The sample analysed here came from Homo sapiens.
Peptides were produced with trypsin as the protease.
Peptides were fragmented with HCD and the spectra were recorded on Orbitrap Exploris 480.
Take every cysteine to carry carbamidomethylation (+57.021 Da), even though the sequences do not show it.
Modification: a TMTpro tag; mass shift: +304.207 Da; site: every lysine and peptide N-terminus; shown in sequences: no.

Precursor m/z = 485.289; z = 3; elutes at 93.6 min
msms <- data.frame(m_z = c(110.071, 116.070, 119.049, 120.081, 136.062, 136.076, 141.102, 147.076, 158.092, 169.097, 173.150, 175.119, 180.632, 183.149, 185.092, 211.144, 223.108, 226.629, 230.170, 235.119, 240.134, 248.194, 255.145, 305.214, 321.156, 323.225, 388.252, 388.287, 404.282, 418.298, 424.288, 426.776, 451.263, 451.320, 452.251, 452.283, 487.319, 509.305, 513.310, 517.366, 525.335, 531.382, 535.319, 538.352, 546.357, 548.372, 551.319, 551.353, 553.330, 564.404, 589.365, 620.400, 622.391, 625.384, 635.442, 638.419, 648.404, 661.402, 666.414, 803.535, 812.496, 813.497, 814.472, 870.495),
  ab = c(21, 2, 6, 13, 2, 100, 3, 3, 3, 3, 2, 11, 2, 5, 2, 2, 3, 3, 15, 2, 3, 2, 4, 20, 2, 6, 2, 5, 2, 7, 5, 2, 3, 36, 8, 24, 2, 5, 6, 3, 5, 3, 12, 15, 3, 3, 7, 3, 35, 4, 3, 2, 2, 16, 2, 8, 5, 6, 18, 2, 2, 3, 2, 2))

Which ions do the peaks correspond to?
451.320 (y1 +K), 538.352 (y2 +S), 625.384 (y3 +S), 452.283 (b1 +F), 553.330 (b2 +T), 666.414 (b3 +L), 535.319 (b2-H2O), 648.404 (b3-H2O), 424.288 (a1), 525.335 (a2), 638.419 (a3), 120.081 (immonium F), 136.076 (immonium Y), 305.214 (tag ion)

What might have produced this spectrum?
FTLYSSK 0.99